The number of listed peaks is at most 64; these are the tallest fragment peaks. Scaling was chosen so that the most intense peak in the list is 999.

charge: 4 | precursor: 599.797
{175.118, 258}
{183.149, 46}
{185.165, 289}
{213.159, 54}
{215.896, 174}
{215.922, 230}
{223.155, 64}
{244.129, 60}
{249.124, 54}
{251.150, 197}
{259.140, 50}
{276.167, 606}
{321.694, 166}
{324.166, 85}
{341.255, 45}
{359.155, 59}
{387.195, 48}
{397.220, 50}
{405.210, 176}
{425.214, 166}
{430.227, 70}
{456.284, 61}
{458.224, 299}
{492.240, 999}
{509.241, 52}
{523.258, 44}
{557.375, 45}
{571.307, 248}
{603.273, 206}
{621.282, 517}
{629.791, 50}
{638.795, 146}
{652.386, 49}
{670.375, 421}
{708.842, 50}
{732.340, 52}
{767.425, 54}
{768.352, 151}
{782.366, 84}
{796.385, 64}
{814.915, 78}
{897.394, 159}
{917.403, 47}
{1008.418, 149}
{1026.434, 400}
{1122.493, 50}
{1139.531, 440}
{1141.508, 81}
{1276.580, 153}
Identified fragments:
175.118 y1
185.165 a2
213.159 b2
223.155 HL-CO internal
244.129 KD internal
251.150 HL internal
259.140 y2-NH3
276.167 y2
324.166 SVH internal
341.255 b3
359.155 KDD internal
387.195 y3-H2O
405.210 y3
425.214 TSVH internal
456.284 b4
458.224 VKDD internal
492.240 y4
571.307 b5
603.273 y5-H2O
621.282 y5
629.791 y10-H2O^2+
638.795 y10^2+
670.375 b6
768.352 y6
782.366 y13^2+
814.915 b14^2+
897.394 y7
1008.418 y8-H2O
1026.434 y8
1122.493 y9-NH3
1139.531 y9
1276.580 y10
Peptide matches:
* LVKDDVYTSVHLEEFESETR [almost certain, 99%]
Modified residues: none
Calculated mass: 2395.1543 Da
Matched intensity: 84%
Bond coverage: 16 of 19
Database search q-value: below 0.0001
Observed mass: 2395.159 Da
Residues the ladder does not order: L1-V2, T8-V10

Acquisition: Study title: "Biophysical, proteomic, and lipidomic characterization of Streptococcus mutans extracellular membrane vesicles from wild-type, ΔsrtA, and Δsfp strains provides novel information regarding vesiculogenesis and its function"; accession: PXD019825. The sample is from Streptococcus mutans serotype C. Bligh and Dyer protein extraction, trypsin/Lys-C digestion, nanoLC on C18 with a 260 min gradient, Q Exactive HF Orbitrap, label-free, data-dependent acquisition. Experimental condition: material: cytoplasmic membrane; medium: Terleckyj defined medium; genotype: sfp deletion. Protease used: trypsin. The mass spectrometer was Q Exactive HF.